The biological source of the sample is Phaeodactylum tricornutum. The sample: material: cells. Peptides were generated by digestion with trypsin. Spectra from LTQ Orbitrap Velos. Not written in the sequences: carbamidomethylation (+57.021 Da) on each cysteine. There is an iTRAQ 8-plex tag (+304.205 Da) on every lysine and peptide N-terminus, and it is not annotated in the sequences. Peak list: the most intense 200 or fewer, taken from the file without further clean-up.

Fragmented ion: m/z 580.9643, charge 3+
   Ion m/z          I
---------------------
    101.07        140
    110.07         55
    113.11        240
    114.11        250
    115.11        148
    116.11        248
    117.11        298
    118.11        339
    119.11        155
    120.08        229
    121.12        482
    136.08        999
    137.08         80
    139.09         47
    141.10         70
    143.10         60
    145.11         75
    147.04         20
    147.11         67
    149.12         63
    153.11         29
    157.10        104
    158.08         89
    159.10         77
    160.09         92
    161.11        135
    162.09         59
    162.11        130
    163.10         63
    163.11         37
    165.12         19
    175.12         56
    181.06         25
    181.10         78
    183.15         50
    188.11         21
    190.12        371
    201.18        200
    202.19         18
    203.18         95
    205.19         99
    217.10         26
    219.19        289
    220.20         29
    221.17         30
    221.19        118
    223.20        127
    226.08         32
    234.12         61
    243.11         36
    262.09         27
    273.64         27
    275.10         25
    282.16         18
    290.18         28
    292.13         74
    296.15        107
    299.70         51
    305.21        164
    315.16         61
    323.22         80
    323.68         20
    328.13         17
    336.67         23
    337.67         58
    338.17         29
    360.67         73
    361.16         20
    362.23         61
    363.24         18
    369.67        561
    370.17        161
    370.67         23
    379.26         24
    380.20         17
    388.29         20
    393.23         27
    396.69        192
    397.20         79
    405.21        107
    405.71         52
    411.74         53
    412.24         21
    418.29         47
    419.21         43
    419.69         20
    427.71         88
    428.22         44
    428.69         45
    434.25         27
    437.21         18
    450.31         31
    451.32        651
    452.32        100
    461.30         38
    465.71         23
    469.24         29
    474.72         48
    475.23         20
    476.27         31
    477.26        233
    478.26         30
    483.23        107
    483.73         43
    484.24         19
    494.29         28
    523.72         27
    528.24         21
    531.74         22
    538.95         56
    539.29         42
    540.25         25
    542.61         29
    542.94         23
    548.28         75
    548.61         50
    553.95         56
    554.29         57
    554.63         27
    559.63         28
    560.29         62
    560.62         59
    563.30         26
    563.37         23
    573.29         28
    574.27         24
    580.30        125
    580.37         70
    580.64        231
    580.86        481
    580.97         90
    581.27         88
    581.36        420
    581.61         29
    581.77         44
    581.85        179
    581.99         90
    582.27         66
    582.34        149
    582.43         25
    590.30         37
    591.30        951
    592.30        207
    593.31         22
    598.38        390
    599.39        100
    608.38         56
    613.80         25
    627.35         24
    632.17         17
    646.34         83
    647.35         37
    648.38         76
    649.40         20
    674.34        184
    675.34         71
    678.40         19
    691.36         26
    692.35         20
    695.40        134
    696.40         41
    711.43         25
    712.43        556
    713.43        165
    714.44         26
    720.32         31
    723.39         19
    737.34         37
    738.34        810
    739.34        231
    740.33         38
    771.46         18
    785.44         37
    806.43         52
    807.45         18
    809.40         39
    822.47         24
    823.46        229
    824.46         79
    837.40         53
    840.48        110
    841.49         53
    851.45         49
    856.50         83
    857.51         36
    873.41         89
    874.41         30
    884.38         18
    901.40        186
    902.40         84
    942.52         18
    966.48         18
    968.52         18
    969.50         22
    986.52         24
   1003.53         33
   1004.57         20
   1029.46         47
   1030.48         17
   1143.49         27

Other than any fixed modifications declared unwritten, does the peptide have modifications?
Yes, specifically oxidation on M4.

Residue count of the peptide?
Residue count: 9.

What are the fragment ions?
101.07 imm. Q; 113.11 tag reporter; 114.11 tag reporter; 115.11 tag reporter; 116.11 tag reporter; 117.11 tag reporter; 118.11 tag reporter; 119.11 tag reporter; 121.12 tag reporter; 136.08 imm. Y; 137.08 imm. Y+i; 243.11 internal QN; 262.09 internal NM[+15.9949]; 292.13 internal YQ; 299.70 y_2(2+); 305.21 whole tag; 362.23 b_1; 451.32 y_1; 452.32 y_1+i; 477.26 b_2; 478.26 b_2+i; 559.63 prec-CH4SO(3+); 573.29 b_3-H2O; 574.27 b_3-NH3; 591.30 b_3; 592.30 b_3+i; 593.31 b_3+2i; 598.38 y_2; 599.39 y_2+i; 674.34 b_4-CH4SO; 675.34 b_4-CH4SO+i; 695.40 y_3-NH3; 696.40 y_3-NH3+i; 712.43 y_3; 713.43 y_3+i; 714.44 y_3+2i; 738.34 b_4; 739.34 b_4+i; 822.47 y_4-H2O; 823.46 y_4-NH3; 824.46 y_4-NH3+i; 837.40 b_5-CH4SO; 840.48 y_4; 841.49 y_4+i; 873.41 a_5; 874.41 a_5+i; 901.40 b_5; 902.40 b_5+i; 986.52 y_5-NH3; 1029.46 b_6; 1143.49 b_7

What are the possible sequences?
GDNM[+15.9949]YQNFK
Reliability: 0.99
Close rivals: nothing close

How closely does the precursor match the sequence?
The theoretical value, m/z 580.9660, yields a relative error of -3.0 ppm.

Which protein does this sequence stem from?
PsbP C-terminal domain-containing protein (PTTT1_LOCUS44859, A0A8J9T4G4), residues 211 to 219.

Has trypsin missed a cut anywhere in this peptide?
None present.